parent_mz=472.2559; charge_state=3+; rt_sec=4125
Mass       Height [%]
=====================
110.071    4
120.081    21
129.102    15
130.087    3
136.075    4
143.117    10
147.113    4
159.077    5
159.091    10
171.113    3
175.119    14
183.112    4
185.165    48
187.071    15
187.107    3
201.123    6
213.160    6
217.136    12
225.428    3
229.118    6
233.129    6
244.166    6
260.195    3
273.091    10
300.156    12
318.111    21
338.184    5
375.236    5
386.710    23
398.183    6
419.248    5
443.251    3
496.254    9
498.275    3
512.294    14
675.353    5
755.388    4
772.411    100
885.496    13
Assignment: VLDAMLPYHISR
Posterior probability: 0.99
Modified residues: none | Backbone bonds with an ion: 7 of 11 | Organism: Solanum lycopersicum | Measured neutral mass: 1413.746 Da | Residues the ladder does not order: V1-L2, D3-M5, I10-S11
Marked peaks: {"175.12": "y1", "375.24": "y3", "512.29": "y4", "675.35": "y5", "338.18": "y5++", "772.41": "y6", "386.71": "y6++", "885.50": "y7", "443.25": "y7++", "213.16": "b2", "755.39": "y6-NH3", "185.17": "a2", "159.08": "int DA-CO", "183.11": "int IS-H2O", "187.07": "int DA", "201.12": "int IS", "229.12": "int LD", "300.16": "int LDA", "318.11": "int DAM", "398.18": "int PYH", "110.07": "imm(H)", "136.08": "imm(Y)"}

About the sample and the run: The sample was prepared from Solanum lycopersicum. The sample: strain: Micro-Tom; material: stamens from 10 mm floral buds. Protease: trypsin. Instrument | Q Exactive.